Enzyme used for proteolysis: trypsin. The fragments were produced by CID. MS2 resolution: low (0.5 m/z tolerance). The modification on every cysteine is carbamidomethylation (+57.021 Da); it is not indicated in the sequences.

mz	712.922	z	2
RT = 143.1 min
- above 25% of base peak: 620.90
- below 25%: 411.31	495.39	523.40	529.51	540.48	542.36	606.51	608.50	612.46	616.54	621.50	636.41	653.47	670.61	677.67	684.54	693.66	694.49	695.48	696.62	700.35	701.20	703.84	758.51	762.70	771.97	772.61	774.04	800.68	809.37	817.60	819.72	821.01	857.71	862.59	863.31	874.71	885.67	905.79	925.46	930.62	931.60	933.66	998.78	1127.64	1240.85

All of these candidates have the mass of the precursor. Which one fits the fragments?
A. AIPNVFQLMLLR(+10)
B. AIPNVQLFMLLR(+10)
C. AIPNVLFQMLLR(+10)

Choose C, AIPNVLFQMLLR(+10).

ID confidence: 0.99
Fragment ions: 542.36 y4; 620.90 y10++; 670.61 y5; 817.60 y6; 930.62 y7; 931.60 y7 13C; 1127.64 b10